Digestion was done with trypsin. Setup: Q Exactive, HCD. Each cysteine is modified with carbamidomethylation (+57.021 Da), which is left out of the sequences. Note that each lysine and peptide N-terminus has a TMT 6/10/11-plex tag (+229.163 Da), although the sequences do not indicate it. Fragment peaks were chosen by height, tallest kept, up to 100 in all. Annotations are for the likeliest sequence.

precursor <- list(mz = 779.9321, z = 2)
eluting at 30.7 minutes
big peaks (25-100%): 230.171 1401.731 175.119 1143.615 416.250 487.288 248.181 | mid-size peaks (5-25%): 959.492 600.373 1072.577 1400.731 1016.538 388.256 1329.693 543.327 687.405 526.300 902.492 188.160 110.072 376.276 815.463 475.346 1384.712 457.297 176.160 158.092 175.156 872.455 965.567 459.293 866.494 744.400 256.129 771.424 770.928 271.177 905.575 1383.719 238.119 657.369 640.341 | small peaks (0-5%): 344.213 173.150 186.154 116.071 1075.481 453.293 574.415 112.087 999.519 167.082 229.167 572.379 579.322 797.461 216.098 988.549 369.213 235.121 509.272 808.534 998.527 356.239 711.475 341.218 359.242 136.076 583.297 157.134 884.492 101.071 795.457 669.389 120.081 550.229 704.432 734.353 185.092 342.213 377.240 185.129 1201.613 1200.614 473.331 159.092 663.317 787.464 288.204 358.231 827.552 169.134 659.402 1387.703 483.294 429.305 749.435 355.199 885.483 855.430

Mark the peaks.
175.119 y1 +R, 288.204 y2 +L, 359.242 y3 +A, 543.327 y5 +PS, 657.369 y6 +N, 744.400 y7 +S, 872.455 y8 +Q, 959.492 y9 +S, 1072.577 y10 +L, 1143.615 y11 +A, 416.250 b1 +W, 487.288 b2 +A, 600.373 b3 +L, 687.405 b4 +S, 815.463 b5 +Q, 902.492 b6 +S, 1016.538 b7 +N, 1200.614 b9 +PS, 158.092 y1-NH3, 271.177 y2-NH3, 342.213 y3-NH3, 526.300 y5-NH3, 640.341 y6-NH3, 855.430 y8-NH3, 669.389 b4-H2O, 884.492 b6-H2O, 998.527 b7-H2O, 999.519 b7-NH3, 388.256 a1, 459.293 a2, 572.379 a3, 787.464 a5, 988.549 a7, 770.928 prec-H2O^2+, 771.424 prec-NH3^2+, 157.134 internal AL-CO, 167.082 internal PS-H2O, 185.092 internal PS, 185.129 internal AL, 216.098 internal SQ, 238.119 internal PSA-H2O, 256.129 internal PSA, 369.213 internal PSAL, 101.071 immonium Q, 112.087 immonium R-NH3, 159.092 immonium W, 230.171 cleaved tag, 1201.613 b9 M+1

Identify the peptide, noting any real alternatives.
WALSQSNPSALR 0.99

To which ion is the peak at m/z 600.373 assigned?
m/z 600.373: b3, the first 3 residues (WAL), charge 1+.